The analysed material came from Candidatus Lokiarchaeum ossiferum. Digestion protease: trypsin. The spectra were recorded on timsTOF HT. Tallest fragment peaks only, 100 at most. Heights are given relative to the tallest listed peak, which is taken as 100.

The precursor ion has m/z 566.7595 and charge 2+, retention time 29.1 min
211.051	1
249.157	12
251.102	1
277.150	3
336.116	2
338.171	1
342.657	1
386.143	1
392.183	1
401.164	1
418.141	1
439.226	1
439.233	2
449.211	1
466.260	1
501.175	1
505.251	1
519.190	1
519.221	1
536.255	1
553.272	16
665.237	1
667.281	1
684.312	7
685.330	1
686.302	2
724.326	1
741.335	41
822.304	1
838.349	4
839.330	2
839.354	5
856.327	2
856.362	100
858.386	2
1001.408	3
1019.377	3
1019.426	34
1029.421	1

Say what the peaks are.
a(2) (249.157) | b(2) (277.150) | y(5)++ (342.657) | b(3) (392.183) | int DGMN (418.141) | y(3) (439.233) | b(4) (449.211) | y(4)-NH3 (536.255) | y(4) (553.272) | y(5)-NH3 (667.281) | y(5) (684.312) | y(6) (741.335) | y(7)-H2O (838.349) | y(7)-NH3 (839.330) | y(7) (856.362) | y(8)-H2O (1001.408) | y(8) (1019.426)

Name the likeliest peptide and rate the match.
1. LYDGMNTYR [secure, 99%]

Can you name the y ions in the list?
y3, y4, y5, y6, y7 and y8.

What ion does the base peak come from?
That's y(7) at m/z 856.362, in other words the last 7 residues (DGMNTYR), charge 1+.

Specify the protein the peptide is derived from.
Tetratricopeptide repeat protein (NEF87_004034, A0ABY6HYW2), residues 423 to 431.

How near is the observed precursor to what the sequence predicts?
theoretical_mz=566.7582; error=+2.3 ppm.